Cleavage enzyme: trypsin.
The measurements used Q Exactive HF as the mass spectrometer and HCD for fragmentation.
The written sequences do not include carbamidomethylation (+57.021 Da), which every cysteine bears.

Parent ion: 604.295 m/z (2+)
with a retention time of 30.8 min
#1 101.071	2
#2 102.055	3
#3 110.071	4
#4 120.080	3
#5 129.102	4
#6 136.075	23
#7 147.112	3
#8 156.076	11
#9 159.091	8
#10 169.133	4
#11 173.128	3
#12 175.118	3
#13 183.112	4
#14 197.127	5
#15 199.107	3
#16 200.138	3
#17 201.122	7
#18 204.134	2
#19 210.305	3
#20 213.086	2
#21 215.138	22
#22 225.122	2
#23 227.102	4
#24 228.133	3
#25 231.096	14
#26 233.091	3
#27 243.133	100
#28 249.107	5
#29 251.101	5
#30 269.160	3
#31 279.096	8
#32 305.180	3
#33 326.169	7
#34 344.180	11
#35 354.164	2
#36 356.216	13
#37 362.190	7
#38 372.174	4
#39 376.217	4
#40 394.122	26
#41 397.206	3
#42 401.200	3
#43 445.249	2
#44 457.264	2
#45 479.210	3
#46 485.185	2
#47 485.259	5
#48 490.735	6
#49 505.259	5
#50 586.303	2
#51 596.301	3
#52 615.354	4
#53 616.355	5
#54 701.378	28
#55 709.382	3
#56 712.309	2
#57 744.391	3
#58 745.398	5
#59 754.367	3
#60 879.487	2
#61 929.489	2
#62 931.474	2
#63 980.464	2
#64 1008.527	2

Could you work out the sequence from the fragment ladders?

The uncharged mass of the precursor at m/z 604.295 (2+) is 1206.575 Da.

y ions, from the C-terminus, starting at water plus a proton (19.018):
y1 147.112: +128.094 = K
y2 204.134: +57.022 = G
y3 305.180: +101.046 = T
y4 376.217: +71.037 = A
y5 505.259: +129.042 = E
y7 701.378: +196.119 = a mass that would fit P + V
y9 929.489: +228.111 = a mass that would fit D + L/I, or E + V, or M + P
Subtracting the last y ion from MH+: 278.09 = a mass that would fit D + Y, or F + M, or M + M(+15.99)

b series, reading in from the N-terminus, initial value a proton (1.007):
b2 279.096: +278.089 = a mass that would fit D + Y, or M + M(+15.99)
b3 394.122: +115.026 = D

Between the cleavages of b 394.122 and y 701.378, by the precursor mass: 113.09 = L/I

Reading, N- to C-terminus: [278.089 Da]DL[196.119 Da]EATGK (unresolved stretches are given as masses). Each L may be isoleucine.

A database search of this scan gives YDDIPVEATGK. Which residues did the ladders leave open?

278.089 = YD (calculated 278.090)
196.119 = PV (calculated 196.121)
Total: 1206.577 Da calculated, 1206.575 Da from the precursor.

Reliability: 99%
What each peak is: imm. E at 102.055 | y1-18 at 129.102 | imm. Y at 136.075 | y1 at 147.112 | y2 at 204.134 | a2 at 251.101 | b2 at 279.096 | y3 at 305.180 | DIP internal at 326.169 | y4 at 376.217 | b3 at 394.122 | PVEA internal at 397.206 | y5 at 505.259 | y7 at 701.378 | y9 at 929.489
Looks chimeric with: VTEAVLSAQYK [z=2] - b2 at 201.122 | b4 at 401.200 | y5 at 596.301 | y6 at 709.382 | y8 at 879.487 | y9 at 1008.527